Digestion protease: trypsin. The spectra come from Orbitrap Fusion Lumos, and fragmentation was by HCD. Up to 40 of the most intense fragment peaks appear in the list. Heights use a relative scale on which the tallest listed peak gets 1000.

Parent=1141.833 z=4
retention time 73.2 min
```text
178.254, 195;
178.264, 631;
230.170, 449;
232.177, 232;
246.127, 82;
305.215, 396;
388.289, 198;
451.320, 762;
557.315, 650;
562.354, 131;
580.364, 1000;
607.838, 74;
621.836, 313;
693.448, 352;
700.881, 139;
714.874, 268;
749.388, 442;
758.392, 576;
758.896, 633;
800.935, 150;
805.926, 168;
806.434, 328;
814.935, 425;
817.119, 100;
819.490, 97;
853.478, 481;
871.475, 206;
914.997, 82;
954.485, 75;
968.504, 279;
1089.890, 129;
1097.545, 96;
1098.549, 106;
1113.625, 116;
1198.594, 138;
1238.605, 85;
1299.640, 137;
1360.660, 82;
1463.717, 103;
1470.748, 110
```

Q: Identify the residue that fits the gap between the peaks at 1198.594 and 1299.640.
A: Subtraction gives 101.046, which matches the residue mass of threonine (T) (101.048).

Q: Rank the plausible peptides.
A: {"[TMTpro]-TK[TMTpro]C[Carbamidomethyl]DEWSIISEGK[TMTpro]IEC[Carbamidomethyl]ESAETTEDC[Carbamidomethyl]IEK[TMTpro]": "almost certain, 99%"}

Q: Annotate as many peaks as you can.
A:
ion	m/z
intact tag	305.215
y1	451.320
b4²⁺	557.315
y2-H2O	562.354
y2	580.364
b5²⁺	621.836
y3	693.448
b6²⁺	714.874
b7-H2O²⁺	749.388
b7²⁺	758.392
b7²⁺ 13C	758.896
b8-H2O²⁺	805.926
b8²⁺	814.935
y4	853.478
b9²⁺	871.475
b10²⁺	914.997
y5	968.504
y6	1097.545
y6 13C	1098.549
b4	1113.625
y7	1198.594
y8	1299.640